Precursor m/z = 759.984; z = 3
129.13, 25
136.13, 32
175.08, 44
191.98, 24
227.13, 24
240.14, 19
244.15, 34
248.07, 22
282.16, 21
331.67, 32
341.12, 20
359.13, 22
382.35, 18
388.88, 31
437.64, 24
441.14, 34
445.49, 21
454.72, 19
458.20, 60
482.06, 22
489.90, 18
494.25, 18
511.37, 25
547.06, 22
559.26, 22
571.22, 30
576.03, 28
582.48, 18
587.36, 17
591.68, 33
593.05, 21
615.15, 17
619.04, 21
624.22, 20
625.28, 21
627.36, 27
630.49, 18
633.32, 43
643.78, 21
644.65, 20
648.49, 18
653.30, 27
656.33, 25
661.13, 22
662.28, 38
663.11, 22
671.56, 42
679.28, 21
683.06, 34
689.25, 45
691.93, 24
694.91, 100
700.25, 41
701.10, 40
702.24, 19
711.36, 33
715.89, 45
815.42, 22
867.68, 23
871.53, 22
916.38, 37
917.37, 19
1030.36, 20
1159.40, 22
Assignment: RRS(ph)IS(ph)ETEENTDELPGER - 0.80 / RRS(ph)ISET(ph)EENTDELPGER - 0.15
The site of the modification is ambiguous.
Species: Mus musculus; Observed mass: 2276.930 Da
Interpreted peaks (first sequence): 129.13: a1, 175.08: y1, 248.07: b4-H3PO4 2+, 331.67: b5-H3PO4 2+, 441.14: y4-NH3, 458.20: y4, 511.37: b8-H3PO4 2+, 571.22: y5, 662.28: b5-H3PO4, 700.25: y6, 815.42: y7, 916.38: y8, 917.37: y8 M+1, 1030.36: y9, 1159.40: y10

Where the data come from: Taxonomy: Mus musculus. Conditions of this sample: material: endothelial cells; extract: phosphopeptide enrichment, TiO2. Recorded on Orbitrap Fusion Lumos. Fragment tolerance: 0.5 m/z.